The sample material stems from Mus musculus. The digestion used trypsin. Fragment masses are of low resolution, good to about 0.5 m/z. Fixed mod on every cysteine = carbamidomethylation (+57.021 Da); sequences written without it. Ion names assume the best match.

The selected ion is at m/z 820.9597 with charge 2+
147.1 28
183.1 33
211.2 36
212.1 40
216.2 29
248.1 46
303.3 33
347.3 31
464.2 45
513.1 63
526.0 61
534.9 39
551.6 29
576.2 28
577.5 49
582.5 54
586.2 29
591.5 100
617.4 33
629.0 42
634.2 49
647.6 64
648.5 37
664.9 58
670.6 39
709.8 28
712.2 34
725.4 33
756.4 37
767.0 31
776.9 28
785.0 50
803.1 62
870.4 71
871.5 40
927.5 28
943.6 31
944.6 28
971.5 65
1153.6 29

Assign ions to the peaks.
{"147.1": "y1 +K", "248.1": "y2 +T", "347.3": "y3 +V", "670.6": "y6 +PII", "586.2": "b6", "870.4": "b8 +FH", "971.5": "b9 +T", "534.9": "b10++ +P", "591.5": "b11++ +I", "183.1": "b2-H2O", "1153.6": "y10-NH3 or a11", "871.5": "b8 isotope"}

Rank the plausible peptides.
ISGGRDFHTPIIVTK 0.99

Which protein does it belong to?
PDZ and LIM domain protein 2 (Pdlim2, Q8R1G6), residues 17 to 31.

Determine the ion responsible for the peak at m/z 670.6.
The peak at m/z 670.6 is y6: the last 6 residues (PIIVTK), charge 1+.

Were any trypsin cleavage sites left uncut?
n = 1; after R5.